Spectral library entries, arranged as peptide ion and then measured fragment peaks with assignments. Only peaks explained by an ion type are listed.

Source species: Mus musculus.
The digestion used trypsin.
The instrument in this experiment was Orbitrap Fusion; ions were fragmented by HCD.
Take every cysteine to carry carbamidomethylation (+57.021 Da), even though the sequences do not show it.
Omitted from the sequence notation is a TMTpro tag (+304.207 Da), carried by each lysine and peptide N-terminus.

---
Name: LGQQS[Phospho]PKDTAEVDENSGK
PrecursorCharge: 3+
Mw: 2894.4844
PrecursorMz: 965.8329
mz: [933.176,800.459,999.538,305.215,418.299,953.485,1353.680,838.462,1052.551,451.320,603.380,722.925,731.439,595.375,980.538,508.343,709.419,390.304,475.322,990.538,1181.598,1190.611,771.912,873.492,960.166,1468.724,1335.682,808.967,820.445,1045.062]
intensity: [10000,6273,4792,4057,3859,3046,2989,2668,2526,2493,2037,1928,1902,1800,1732,1674,1579,1541,1531,1402,1265,1082,1049,1044,992,871,845,843,799,776]
annotation: ["prec-H3PO4(3+)","b5-H3PO4","y13(2+)","whole tag","b1","y6","y10","y5","y7","y1","b3","b8-H3PO4(2+)","b4","y3","b13-H3PO4(2+)","y2","y4","a1","b2","y13-H2O(2+)","y8","y17-H3PO4(2+)","b8(2+)","b11-H3PO4(2+)","prec-NH3(3+)","y11","y10-H2O","b10-H3PO4(2+)","y5-H2O","b14-H3PO4(2+)"]
Assignment confidence: 0.99